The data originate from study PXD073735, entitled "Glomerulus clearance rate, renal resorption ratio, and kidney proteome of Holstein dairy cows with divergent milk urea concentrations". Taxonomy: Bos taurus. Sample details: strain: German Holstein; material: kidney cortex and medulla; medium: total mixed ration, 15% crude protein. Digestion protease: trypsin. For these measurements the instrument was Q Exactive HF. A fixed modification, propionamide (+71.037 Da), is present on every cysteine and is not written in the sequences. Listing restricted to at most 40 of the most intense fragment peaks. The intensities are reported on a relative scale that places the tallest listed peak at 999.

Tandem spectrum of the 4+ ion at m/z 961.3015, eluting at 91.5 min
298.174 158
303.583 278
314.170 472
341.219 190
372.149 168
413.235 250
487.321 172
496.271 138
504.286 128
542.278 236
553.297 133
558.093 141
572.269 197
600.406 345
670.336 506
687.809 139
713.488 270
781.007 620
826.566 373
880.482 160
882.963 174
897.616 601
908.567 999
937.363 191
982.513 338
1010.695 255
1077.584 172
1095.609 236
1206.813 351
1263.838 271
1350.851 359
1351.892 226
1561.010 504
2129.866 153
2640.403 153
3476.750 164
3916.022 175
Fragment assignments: 487.321 [y4], 600.406 [y5 +I], 713.488 [y6 +I], 826.566 [y7 +L], 897.616 [y8 +A], 1010.695 [y9 +L], 1206.813 [y11 +PV], 1263.838 [y12 +G], 1350.851 [y13 +S], 1561.010 [y15 +PL], 781.007 [y15^2], 908.567 [y18^2 +PSA], 314.170 [b3 +AEL], 413.235 [b4 +V], 542.278 [b5 +E], 670.336 [b6 +Q], 880.482 [b8 +PL], 298.174 [PLS internal], 341.219 [IIN internal], 372.149 [GDAQ internal], 553.297 [PSAPLS internal]
Sequences that fit: {"AELVEQPLSISLGDAQLYVPSAPLSGPVLALIINILK": "probable"}
Mass error: -2.3 ppm | Explained intensity: 71% | Organism: Bos taurus